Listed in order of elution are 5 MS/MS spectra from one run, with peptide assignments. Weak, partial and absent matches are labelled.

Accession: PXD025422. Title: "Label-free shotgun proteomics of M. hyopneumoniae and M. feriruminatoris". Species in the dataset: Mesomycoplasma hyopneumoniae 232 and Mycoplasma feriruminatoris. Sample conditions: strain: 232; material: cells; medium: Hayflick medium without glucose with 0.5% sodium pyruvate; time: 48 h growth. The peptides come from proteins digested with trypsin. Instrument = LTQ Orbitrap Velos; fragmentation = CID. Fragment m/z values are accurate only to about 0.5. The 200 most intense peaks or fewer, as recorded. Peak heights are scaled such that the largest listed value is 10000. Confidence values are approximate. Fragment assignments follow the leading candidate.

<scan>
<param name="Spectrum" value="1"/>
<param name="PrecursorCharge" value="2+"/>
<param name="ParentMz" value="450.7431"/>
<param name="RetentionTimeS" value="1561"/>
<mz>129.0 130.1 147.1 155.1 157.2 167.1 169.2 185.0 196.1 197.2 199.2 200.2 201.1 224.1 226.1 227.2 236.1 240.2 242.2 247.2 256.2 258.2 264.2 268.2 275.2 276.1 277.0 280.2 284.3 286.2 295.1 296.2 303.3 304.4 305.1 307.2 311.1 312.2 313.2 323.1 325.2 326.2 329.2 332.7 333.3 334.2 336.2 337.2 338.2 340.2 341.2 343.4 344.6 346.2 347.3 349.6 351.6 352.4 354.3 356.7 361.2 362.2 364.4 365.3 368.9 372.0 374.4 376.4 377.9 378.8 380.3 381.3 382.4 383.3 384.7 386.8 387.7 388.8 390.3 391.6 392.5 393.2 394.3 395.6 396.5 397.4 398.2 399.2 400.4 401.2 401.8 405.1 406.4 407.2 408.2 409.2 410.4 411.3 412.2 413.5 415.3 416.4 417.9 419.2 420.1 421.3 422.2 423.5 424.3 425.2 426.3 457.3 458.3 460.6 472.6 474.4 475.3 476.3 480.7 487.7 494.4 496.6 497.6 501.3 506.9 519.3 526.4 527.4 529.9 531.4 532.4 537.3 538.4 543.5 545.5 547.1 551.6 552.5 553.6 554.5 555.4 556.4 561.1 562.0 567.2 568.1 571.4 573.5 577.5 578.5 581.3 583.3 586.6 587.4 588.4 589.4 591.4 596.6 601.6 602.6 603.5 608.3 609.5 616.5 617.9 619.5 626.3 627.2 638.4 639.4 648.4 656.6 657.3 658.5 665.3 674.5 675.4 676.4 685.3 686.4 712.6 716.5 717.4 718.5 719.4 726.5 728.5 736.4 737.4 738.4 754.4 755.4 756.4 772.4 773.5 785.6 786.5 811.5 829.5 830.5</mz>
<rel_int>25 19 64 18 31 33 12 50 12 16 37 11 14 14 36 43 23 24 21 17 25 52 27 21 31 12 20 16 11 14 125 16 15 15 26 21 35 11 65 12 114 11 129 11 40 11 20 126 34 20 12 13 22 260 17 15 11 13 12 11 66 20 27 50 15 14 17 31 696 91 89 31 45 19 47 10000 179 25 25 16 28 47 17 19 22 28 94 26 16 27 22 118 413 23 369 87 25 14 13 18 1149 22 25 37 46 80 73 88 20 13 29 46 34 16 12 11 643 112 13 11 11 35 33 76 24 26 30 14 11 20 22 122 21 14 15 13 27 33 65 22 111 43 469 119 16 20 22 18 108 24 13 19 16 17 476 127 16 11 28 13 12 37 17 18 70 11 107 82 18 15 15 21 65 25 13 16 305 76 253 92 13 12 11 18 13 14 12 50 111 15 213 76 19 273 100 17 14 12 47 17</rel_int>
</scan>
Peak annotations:
ion	m/z
y(3) +AQK	346.2
y(4) +E	475.3
y(5) +L	588.4
y(6) +S	675.4
y(7) +P	772.4
y(7)²⁺	386.8
y(8)²⁺ +G	415.3
y(8)-H2O²⁺	406.4
b(5)-H2O	408.2
b(5)-H2O 13C	409.2
y(4) 13C	476.3
y(5) 13C	589.4
y(6) 13C	676.4
y(7) 13C	773.5
Leading candidate: AGPSLEAQK
Match probability: 99%
Bonds covered: 6 of 8

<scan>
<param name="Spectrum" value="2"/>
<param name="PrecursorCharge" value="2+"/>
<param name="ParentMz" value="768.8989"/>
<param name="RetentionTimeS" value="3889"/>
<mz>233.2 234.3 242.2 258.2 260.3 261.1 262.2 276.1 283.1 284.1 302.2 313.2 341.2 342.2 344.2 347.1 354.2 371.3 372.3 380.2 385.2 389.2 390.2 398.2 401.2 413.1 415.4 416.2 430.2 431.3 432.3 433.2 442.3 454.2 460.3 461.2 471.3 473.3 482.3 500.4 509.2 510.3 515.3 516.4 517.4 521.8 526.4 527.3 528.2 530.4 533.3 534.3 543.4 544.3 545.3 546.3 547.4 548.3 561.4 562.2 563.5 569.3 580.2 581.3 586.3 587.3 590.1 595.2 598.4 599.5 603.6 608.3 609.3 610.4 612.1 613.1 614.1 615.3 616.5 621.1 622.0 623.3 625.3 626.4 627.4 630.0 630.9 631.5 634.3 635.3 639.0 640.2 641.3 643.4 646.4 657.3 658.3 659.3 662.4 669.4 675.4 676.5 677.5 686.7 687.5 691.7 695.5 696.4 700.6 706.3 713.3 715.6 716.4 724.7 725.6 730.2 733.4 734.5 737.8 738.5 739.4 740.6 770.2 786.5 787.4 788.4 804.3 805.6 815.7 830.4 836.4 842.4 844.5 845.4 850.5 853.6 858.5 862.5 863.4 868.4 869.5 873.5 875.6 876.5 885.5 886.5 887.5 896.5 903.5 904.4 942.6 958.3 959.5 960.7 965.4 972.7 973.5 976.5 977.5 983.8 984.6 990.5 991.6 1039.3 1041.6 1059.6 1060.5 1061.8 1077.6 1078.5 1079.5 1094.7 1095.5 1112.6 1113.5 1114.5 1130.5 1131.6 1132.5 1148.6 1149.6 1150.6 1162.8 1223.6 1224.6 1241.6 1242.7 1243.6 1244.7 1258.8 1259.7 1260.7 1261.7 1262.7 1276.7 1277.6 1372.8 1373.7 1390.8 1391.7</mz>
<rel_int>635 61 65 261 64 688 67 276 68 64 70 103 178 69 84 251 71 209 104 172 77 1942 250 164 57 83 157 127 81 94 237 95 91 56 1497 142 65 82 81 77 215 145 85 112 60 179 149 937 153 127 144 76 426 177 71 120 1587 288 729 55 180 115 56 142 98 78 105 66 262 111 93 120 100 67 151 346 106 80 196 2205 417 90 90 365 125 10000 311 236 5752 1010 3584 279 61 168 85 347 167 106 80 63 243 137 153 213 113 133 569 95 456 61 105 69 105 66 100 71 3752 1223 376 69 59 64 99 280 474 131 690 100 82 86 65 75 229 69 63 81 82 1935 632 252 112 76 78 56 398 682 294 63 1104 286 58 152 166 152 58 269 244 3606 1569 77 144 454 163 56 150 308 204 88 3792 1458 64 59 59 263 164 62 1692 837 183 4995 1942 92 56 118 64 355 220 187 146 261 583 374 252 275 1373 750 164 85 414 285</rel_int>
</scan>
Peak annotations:
ion	m/z
y(2) +EK	276.1
y(5) +SAL	547.4
y(6) +S	634.3
y(7) +V	733.4
y(8) +E	862.5
y(9) +N	976.5
y(10) +T	1077.6
y(11) +A	1148.6
y(12) +Q	1276.7
y(12)²⁺	639.0
y(13)²⁺ +I	695.5
b(2) +FI	261.1
b(5) +QAT	561.4
b(6) +N	675.4
b(7) +E	804.3
b(8) +V	903.5
b(9) +S	990.5
b(13)	1390.8
y(2)-H2O	258.2
y(8)-H2O	844.5
y(12)-NH3	1259.7
y(12)-H2O²⁺	630.0
b(5)-H2O	543.4
b(6)-H2O	657.3
b(7)-H2O	786.5
b(7)-NH3	787.4
b(8)-H2O	885.5
b(8)-NH3	886.5
a(2)	233.2
a(4)	432.3
b(3) or y(3)	389.2
b(4) or y(4)	460.3
b(11)-H2O or y(11)-H2O	1130.5
y(5) 13C	548.3
b(5) 13C	562.2
y(6) 13C	635.3
b(6) 13C	676.5
y(7) 13C	734.5
b(7)-NH3 13C	788.4
y(8)-H2O 13C	845.4
y(8) 13C	863.4
b(8)-NH3 13C	887.5
b(8) 13C	904.4
y(9) 13C	977.5
b(9) 13C	991.6
y(10) 13C	1078.5
y(11) 13C	1149.6
y(12)-NH3 13C	1260.7
y(12) 13C	1277.6
b(13) 13C	1391.7
Leading candidate: FIQATNEVSSALEK
Match probability: 99%
Bonds covered: 11 of 13

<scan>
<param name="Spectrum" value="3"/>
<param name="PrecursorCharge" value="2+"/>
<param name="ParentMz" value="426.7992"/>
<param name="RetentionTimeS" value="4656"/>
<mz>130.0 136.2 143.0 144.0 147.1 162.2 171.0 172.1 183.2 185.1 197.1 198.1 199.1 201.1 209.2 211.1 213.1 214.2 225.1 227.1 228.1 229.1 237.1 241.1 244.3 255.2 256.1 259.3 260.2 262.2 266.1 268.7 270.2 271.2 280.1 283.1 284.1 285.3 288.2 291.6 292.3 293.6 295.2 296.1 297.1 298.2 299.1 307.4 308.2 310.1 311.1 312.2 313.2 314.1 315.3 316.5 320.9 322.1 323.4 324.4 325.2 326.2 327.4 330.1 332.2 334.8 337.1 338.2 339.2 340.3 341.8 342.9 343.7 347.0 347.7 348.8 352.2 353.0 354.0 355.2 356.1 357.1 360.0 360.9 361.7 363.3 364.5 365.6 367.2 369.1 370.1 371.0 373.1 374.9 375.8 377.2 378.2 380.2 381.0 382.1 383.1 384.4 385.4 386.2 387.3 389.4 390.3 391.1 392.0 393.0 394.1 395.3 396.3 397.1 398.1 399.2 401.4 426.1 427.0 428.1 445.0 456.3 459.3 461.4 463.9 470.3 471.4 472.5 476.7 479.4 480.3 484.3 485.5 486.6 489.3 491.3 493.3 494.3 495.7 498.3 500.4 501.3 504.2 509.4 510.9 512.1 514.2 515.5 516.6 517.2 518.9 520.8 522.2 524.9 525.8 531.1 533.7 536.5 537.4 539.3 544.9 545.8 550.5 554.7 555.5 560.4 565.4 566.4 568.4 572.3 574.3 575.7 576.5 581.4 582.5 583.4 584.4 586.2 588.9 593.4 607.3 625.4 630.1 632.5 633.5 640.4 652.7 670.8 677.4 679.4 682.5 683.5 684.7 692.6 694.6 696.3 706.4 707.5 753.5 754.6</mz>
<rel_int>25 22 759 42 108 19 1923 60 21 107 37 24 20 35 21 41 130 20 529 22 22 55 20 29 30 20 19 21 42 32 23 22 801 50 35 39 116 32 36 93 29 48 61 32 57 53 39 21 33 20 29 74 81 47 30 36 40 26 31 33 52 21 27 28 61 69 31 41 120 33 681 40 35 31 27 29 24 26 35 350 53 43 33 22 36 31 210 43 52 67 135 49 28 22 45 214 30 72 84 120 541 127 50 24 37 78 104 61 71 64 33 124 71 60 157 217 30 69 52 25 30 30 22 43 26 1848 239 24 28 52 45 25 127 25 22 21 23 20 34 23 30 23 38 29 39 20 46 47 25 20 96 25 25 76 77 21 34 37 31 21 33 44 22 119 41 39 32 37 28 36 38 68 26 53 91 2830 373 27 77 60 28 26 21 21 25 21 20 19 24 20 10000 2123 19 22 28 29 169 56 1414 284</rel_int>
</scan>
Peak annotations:
ion	m/z
y(4)	470.3
y(5) +L	583.4
y(6) +V	682.5
y(6)²⁺	341.8
y(7) +A	753.5
y(7)²⁺	377.2
b(2) +VA	171.0
b(3) +V	270.2
b(4) +L	383.1
a(2)	143.0
y(4) 13C	471.4
y(5) 13C	584.4
y(6) 13C	683.5
y(7) 13C	754.6
Leading candidate: VAVLPLLK
Match probability: 99%
Bonds covered: 4 of 7

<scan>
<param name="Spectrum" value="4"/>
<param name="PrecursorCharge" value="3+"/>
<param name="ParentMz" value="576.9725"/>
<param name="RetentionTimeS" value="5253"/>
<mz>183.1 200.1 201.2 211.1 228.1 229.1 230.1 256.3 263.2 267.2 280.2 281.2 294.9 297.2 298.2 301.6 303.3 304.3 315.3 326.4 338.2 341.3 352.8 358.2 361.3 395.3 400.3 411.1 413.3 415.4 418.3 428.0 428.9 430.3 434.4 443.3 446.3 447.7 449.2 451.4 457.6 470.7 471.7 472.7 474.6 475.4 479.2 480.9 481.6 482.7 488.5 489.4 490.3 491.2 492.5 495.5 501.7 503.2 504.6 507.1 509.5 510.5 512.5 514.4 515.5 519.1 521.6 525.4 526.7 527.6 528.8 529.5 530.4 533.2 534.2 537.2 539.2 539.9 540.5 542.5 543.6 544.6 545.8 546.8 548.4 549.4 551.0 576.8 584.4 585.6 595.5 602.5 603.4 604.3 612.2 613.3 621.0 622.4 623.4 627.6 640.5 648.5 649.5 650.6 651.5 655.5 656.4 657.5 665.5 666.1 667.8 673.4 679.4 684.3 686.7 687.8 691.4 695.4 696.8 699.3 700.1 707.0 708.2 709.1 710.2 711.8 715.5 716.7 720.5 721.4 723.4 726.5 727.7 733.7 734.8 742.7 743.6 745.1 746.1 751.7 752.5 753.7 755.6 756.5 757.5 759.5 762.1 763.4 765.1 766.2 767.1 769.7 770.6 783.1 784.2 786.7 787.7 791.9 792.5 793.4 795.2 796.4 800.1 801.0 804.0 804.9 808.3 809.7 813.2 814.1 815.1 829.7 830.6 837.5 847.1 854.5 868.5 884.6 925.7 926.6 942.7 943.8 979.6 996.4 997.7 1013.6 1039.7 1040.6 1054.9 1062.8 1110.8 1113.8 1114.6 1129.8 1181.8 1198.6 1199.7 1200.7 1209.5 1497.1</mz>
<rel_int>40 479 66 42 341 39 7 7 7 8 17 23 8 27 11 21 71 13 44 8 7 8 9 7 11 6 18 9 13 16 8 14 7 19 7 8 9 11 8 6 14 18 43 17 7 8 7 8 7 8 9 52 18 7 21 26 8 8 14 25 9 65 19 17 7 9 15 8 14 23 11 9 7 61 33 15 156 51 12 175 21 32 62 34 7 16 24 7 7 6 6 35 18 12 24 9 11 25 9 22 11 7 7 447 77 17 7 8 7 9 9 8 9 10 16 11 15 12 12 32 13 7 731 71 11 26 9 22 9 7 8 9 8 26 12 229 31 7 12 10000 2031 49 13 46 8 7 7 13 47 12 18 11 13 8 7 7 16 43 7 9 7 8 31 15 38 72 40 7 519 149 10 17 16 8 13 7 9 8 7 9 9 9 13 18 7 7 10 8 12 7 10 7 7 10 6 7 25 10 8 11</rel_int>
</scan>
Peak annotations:
ion	m/z
y(11)²⁺	650.6
y(12)²⁺ +D	708.2
y(13)²⁺ +S	751.7
b(2) +NI	228.1
y(13)-H2O²⁺	742.7
a(2)	200.1
Leading candidate: NISDGNWINLLADRK
Match probability: 60%

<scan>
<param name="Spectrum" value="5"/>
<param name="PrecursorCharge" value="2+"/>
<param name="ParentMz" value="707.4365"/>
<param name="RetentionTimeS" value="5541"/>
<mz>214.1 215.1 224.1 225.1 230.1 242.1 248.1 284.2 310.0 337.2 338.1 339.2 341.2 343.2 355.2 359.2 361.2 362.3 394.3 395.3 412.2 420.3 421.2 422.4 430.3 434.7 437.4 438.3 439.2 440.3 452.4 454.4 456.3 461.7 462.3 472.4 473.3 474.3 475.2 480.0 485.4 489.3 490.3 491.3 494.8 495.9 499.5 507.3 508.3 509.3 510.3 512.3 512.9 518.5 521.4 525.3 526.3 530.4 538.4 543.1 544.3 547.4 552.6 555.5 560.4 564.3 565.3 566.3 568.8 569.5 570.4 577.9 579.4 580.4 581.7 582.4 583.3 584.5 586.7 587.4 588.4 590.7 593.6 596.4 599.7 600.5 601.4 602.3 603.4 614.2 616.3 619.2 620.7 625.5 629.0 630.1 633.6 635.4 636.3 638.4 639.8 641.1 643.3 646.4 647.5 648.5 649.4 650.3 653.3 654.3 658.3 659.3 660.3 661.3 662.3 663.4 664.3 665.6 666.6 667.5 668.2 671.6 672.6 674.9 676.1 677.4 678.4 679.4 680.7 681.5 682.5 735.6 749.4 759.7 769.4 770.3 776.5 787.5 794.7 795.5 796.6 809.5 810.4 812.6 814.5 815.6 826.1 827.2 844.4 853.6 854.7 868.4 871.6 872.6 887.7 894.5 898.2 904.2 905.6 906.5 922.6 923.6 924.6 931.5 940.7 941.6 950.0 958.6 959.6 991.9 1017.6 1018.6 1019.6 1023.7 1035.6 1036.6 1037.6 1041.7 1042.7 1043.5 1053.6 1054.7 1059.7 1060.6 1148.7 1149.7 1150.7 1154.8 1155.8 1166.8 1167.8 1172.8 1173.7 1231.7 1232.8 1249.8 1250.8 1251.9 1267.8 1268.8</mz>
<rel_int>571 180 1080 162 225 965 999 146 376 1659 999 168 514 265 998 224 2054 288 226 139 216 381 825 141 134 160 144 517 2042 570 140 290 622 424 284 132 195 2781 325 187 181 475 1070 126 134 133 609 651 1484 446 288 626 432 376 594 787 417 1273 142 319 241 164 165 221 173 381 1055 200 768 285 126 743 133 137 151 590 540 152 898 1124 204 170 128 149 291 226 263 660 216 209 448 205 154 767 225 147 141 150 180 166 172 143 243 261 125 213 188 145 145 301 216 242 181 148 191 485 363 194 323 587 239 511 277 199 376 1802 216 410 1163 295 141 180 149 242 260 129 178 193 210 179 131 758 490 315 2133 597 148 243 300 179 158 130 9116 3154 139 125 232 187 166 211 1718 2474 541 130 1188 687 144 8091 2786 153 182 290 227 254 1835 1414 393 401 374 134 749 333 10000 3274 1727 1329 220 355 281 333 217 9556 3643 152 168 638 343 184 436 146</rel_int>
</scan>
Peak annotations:
ion	m/z
y(2) +TK	248.1
y(3) +L	361.2
y(4) +L	474.3
y(5) +I	587.4
y(7) +LN	814.5
y(8) +G	871.6
y(9) +S	958.6
y(10) +T	1059.7
y(10)²⁺	530.4
y(11) +I	1172.8
b(2) +QI	242.1
b(3) +I	355.2
b(9)	940.7
b(10) +L	1053.6
b(11) +L	1166.8
y(2)-H2O	230.1
y(3)-H2O	343.2
y(11)-H2O	1154.8
b(2)-H2O	224.1
b(3)-H2O	337.2
b(4)-H2O	438.3
b(4)-NH3	439.2
b(5)-H2O	525.3
b(6)-H2O	582.4
b(8)-H2O	809.5
b(9)-H2O	922.6
b(9)-NH3	923.6
b(10)-H2O	1035.6
b(11)-H2O	1148.7
b(12)-H2O	1249.8
a(2)	214.1
y(3) 13C	362.3
b(4)-NH3 13C	440.3
y(4) 13C	475.2
y(5) 13C	588.4
y(7) 13C	815.6
y(8) 13C	872.6
b(9)-NH3 13C	924.6
y(9) 13C	959.6
b(10) 13C	1054.7
y(10) 13C	1060.6
y(11)-H2O 13C	1155.8
b(11) 13C	1167.8
y(11) 13C	1173.7
Leading candidate: QIITSGLNILLTK
Match probability: 99%
Bonds covered: 9 of 12